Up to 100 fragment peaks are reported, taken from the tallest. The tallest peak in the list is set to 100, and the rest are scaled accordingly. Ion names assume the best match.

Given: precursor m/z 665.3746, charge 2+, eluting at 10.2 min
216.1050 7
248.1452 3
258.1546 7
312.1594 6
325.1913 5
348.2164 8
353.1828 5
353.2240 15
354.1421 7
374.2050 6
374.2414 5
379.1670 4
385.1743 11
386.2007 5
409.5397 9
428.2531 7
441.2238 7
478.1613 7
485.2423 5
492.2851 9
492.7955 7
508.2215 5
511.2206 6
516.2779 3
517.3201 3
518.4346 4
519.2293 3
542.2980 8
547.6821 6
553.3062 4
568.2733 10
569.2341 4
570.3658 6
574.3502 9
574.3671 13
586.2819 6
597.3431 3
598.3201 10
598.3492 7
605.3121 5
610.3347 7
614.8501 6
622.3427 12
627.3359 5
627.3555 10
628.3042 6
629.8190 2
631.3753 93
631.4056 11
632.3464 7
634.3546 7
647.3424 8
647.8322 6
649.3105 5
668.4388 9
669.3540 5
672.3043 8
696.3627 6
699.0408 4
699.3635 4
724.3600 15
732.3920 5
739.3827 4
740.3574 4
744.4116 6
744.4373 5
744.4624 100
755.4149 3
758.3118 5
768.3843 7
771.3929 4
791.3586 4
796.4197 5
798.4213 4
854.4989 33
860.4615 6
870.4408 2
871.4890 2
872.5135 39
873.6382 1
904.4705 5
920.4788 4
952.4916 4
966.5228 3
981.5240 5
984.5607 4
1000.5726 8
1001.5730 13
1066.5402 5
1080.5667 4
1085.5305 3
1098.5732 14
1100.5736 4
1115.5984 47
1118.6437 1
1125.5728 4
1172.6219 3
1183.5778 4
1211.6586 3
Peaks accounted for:
- 312.1594: b3-H2O
- 374.2414: y3
- 386.2007: int(QLGS)
- 428.2531: y8-NH3++
- 492.2851: y9-NH3++
- 568.2733: b5-H2O
- 574.3502: y5
- 586.2819: b5
- 614.8501: y11++
- 631.3753: y6
- 699.3635: b6
- 744.4624: y7
- 854.4989: y8-H2O
- 872.5135: y8
- 1000.5726: y9
- 1066.5402: b10-H2O
- 1098.5732: y10-NH3
- 1115.5984: y10
- 1211.6586: y11-NH3
Candidate peptides:
1. TLDQQLGSLQVK: 0.99
Theoretical neutral mass: 1328.7300 Da; Mass error: +3.5 ppm; Share of listed intensity explained: 47%; Backbone bonds with an ion: 8 of 11; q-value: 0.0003; Protein: CUGBP Elav-like family member 1, putative (CELF1, A0A122IGH9); Organism: Plasmodium berghei; Neutral mass: 1328.735 Da; Stretches of unproven order: S8-L9, Q10-K12

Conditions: Proteolytic enzyme: trypsin.